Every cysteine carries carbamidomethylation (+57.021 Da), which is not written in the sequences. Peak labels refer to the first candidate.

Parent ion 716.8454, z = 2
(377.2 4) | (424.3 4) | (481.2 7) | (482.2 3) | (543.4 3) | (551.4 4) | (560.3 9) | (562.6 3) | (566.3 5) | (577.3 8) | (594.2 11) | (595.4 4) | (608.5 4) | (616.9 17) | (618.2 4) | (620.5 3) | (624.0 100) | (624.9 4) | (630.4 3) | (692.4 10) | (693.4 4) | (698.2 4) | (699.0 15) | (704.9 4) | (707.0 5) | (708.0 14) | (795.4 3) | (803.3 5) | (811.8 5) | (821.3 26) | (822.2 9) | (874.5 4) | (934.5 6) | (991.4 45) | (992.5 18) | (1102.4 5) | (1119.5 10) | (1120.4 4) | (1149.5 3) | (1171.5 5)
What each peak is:
| m/z | ion |
|---|---|
| 377.2 | y3 +DDK |
| 577.3 | y5 +SL |
| 692.4 | y6 +D |
| 821.3 | y7 +E |
| 934.5 | y8 +L |
| 991.4 | y9 +G |
| 1119.5 | y10 +Q |
| 616.9 | y11^2+ +L |
| 1171.5 | b11 |
| 803.3 | y7-H2O |
| 1102.4 | y10-NH3 |
| 424.3 | b4-H2O |
| 481.2 | b5-H2O |
| 594.2 | b6-H2O |
| 560.3 | y10^2+ or y5-NH3 |
| 708.0 | precursor-H2O^2+ |
| 693.4 | y6 iso1 |
| 822.2 | y7 iso1 |
| 992.5 | y9 iso1 |
| 1120.4 | y10 iso1 |
Sequences that fit:
#1 EALQGLEDSLDDK, 99%
Elemental formula: C59H97N15O26
Monoisotopic mass: 1431.6729 Da
Explained intensity: 55%
Bonds covered: 9 of 12
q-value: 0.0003
Residues the ladder does not order: E1-A2, S9-L10, D12-K13

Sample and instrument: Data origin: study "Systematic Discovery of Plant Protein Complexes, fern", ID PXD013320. The origin of the sample is Ceratopteris richardii. Sample conditions: run type: fraction series; material: frond extract; extract: native extract, size exclusion chromatography. Proteins were proteolysed with trypsin. The mass spectrometer was Orbitrap Fusion. Low-resolution MS/MS; allow 0.5 m/z on fragment masses.